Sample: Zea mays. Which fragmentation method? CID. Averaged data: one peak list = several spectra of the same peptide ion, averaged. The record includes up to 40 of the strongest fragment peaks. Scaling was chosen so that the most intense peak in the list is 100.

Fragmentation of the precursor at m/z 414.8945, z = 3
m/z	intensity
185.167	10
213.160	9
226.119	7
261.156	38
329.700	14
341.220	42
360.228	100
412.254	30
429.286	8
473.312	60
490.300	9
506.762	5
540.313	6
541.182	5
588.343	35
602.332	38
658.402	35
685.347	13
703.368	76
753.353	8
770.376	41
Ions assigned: 261.16 y(2) +NK, 360.23 y(3) +V, 473.31 y(4) +L, 588.34 y(5) +D, 703.37 y(6) +D, 213.16 b(2) +VL, 341.22 b(3) +Q, 412.25 b(4) +A, 540.31 b(5) +Q, 770.38 b(7) +DD, 685.35 y(6)-18, 506.76 y(9)-18^2, 753.35 b(7)-17, 185.17 a(2)
Assignment: VLQAQDDLVNK
Probability: 99%
PTMs: none
Molecular formula: C53H91N15O19
Calculated mass: 1241.6616 Da
Explained intensity: 80%
Cleavages seen: 8 of 10